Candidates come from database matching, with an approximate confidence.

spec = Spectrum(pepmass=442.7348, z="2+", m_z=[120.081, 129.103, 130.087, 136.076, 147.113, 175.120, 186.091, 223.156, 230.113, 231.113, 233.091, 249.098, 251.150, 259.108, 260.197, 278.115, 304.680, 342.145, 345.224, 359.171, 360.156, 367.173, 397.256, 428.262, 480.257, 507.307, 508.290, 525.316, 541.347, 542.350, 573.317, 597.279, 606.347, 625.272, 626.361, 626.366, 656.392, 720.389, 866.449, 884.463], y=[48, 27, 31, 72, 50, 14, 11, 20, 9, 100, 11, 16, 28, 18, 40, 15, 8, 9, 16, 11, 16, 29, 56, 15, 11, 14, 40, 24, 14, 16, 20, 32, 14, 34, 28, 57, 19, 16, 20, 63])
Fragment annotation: 147.113: y1+ | 260.197: y2+ | 397.256: y3+ | 525.316: y4+ | 626.361: y5+ | 259.108: b2+ | 360.156: b3+ | 625.272: b5+ | 129.103: y1-H2O+ | 130.087: y1-NH3+ | 507.307: y4-H2O+ | 508.290: y4-NH3+ | 304.680: y5-H2O++ | 342.145: b3-H2O+ | 231.113: a2+ | 597.279: a5+ | 884.463: p+ | 223.156: internal HI-CO | 230.113: internal TQ | 251.150: internal HI | 367.173: internal TQH | 480.257: internal TQHI | 120.081: imm F
Candidate peptides:
1) [-18.0106]-EFTQHIK (favoured, 70%)
Measured neutral mass: 883.455 Da

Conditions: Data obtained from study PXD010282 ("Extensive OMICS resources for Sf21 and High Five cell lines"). The study covers Spodoptera frugiperda and Trichoplusia ni. Proteins were cut into peptides with trypsin. Fragment m/z values are singly charged equivalents where a charge could be assigned, and as recorded otherwise.